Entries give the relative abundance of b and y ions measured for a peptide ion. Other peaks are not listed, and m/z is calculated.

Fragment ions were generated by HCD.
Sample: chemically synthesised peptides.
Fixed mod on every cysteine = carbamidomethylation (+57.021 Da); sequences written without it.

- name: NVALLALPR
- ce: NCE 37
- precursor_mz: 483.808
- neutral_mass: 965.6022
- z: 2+
MZ,rel_int,ion
753.498,100,y7
569.377,80,y5
214.119,61,b2
456.293,54,y4
682.461,53,y6
175.119,42,y1
272.172,21,y2
285.156,21,b3
END

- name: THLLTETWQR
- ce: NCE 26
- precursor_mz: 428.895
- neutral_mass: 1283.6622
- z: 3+
MZ,rel_int,ion
303.178,100,y2
590.305,96,y4
489.257,88,y3
175.119,79,y1
352.198,63,b3
465.282,46,b4
239.114,39,b2
295.656,24,y4 2+
695.372,24,b6
END

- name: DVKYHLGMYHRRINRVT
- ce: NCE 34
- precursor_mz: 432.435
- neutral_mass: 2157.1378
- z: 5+
MZ,rel_int,ion
468.254,100,y11 3+
505.949,92,y12 3+
551.635,76,y13 3+
110.071,73,H immonium
605.990,65,y14 3+
758.420,13,y12 2+
701.878,12,y11 2+
120.066,11,y1
215.103,10,b2
322.164,8,b5 2+
489.278,8,y4
648.688,7,y15 3+
379.735,4,y6 2+
351.213,3,y8 3+
405.567,2,y9 3+
602.362,2,y5
526.315,2,y8 2+
343.198,2,b3
407.216,2,b7 2+
607.847,2,y9 2+
826.949,1,y13 2+
305.526,1,y7 3+
680.367,1,b16 3+
375.235,1,y3
219.134,1,y2
378.706,1,b6 2+
END

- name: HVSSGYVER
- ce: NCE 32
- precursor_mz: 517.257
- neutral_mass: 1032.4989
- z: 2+
MZ,rel_int,ion
797.379,100,y7
896.447,38,y8
237.135,35,b2
175.119,14,y1
710.347,9,y6
623.315,3,y5
END

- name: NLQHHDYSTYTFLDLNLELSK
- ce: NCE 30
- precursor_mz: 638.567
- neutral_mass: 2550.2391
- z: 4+
MZ,rel_int,ion
931.509,100,y8
703.398,91,y6
680.799,68,b11 2+
234.145,62,y2
228.134,62,b2
816.483,56,y7
347.229,55,y3
147.113,47,y1
476.271,44,y4
1044.594,44,y9
548.744,37,b9 2+
589.356,35,y5
630.276,25,b10 2+
995.433,23,b8
868.389,22,b14 2+
745.338,21,b6
454.704,14,b7 2+
END

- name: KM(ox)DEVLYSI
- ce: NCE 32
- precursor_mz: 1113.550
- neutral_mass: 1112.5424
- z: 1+
MZ,rel_int,ion
732.360,100,b6
619.276,98,b5
895.423,68,b7
520.207,42,b4
391.165,31,b3
982.455,24,b8
276.138,23,b2
219.134,5,y2
END

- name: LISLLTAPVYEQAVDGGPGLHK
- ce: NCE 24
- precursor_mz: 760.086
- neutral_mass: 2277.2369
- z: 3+
MZ,rel_int,ion
1026.542,100,y20 2+
869.942,72,y17 2+
783.899,67,y15 2+
926.484,52,y18 2+
819.418,41,y16 2+
227.175,40,b2
314.207,26,b3
427.292,18,b4
983.026,15,y19 2+
1566.791,15,y15
780.400,12,y8
665.373,12,y7
540.376,8,b5
879.468,7,y9
1370.670,6,y13
1207.607,6,y12
950.505,5,y10
1078.564,5,y11
284.172,4,y2
685.839,3,y13 2+
641.423,3,b6
147.113,3,y1
608.352,3,y6
551.330,2,y5
712.460,2,b7
333.190,2,y7 2+
1637.828,1,y16
1469.738,1,y14
END

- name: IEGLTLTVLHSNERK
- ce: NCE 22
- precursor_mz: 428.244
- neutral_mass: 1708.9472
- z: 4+
MZ,rel_int,ion
542.299,100,y9 2+
491.775,30,y8 2+
442.241,27,y7 2+
598.841,21,y10 2+
649.365,18,y11 2+
514.287,12,b5
385.699,11,y6 2+
243.134,10,b2
361.868,10,y9 3+
300.155,5,b3
633.331,5,y5
413.239,4,b4
627.371,4,b6
770.390,3,y6
433.246,3,y11 3+
399.563,3,y10 3+
489.947,2,y13 3+
328.186,2,y8 3+
883.474,2,y7
546.299,2,y4
303.214,1,y2
317.169,1,y5 2+
147.113,1,y1
705.907,1,y12 2+
521.954,1,b14 3+
532.962,1,y14 3+
295.163,1,y7 3+
END

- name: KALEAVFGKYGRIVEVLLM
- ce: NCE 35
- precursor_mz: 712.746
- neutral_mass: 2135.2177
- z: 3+
MZ,rel_int,ion
150.058,100,y1
881.007,70,b16 2+
263.142,69,y2
937.549,51,b17 2+
831.472,50,b15 2+
612.372,17,b6
513.303,11,b5
759.440,9,b7
442.266,9,b4
766.951,8,b14 2+
313.223,8,b3
994.091,7,b18 2+
200.139,6,b2
717.417,6,b13 2+
660.875,4,b12 2+
660.889,4,y11 2+
816.461,3,b8
944.556,3,b9
376.226,2,y3
554.313,1,b10 2+
1029.613,1,y9
1004.569,1,y18 2+
380.224,1,b7 2+
END

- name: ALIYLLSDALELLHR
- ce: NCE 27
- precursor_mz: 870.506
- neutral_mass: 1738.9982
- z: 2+
MZ,rel_int,ion
1053.569,100,y9
298.213,56,b3
1166.653,54,y10
461.276,48,b4
574.360,48,b5
175.119,46,y1
527.288,40,y9 2+
185.128,33,b2
966.537,30,y8
1279.737,29,y11
312.178,26,y2
640.372,22,y11 2+
1442.800,21,y12
851.510,19,y7
667.389,19,y5
1202.667,16,b11
687.444,16,b6
778.446,15,y13 2+
721.904,13,y12 2+
425.262,13,y3
538.346,11,y4
END